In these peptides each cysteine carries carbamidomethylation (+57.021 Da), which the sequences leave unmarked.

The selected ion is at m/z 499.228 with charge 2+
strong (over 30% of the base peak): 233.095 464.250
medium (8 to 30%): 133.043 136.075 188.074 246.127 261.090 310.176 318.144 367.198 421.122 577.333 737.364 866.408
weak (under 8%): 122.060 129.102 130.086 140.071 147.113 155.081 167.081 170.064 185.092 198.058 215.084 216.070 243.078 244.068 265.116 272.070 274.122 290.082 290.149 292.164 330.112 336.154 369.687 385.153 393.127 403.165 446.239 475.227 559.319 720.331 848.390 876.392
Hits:
- MECLPGYK | 0.99
PTMs: only the fixed ones
Chemical formula: C43H68N10O13S2
Calculated monoisotopic mass: 996.4409 Da
Explained intensity: 84%
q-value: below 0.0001
Specificity: one end was not made by the enzyme
Stretches of unproven order: none
Ions assigned: 129.10: y1-18, 130.09: y1-17, 133.04: immonium C(cam), 136.08: immonium Y, 147.11: y1, 155.08: int. PG, 233.10: a2, 243.08: b2-18, 246.13: int. CL-28, 261.09: b2, 272.07: int. EC-18, 274.12: int. CL, 290.08: int. EC, 292.16: y2-18, 310.18: y2, 318.14: int. PGY, 367.20: y3, 385.15: int. ECL-18, 393.13: a3, 403.17: int. ECL, 421.12: b3, 446.24: y4-18, 464.25: y4, 577.33: y5, 737.36: y6, 848.39: y7-18, 866.41: y7

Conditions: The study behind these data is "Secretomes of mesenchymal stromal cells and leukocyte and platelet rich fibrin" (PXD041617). Organism(s): Homo sapiens. The sample: material: L-PRF conditioned medium; extract: conditioned medium, 3 kDa ultrafiltration. Proteins were digested with trypsin. Spectra were recorded on LTQ Orbitrap Elite using HCD fragmentation.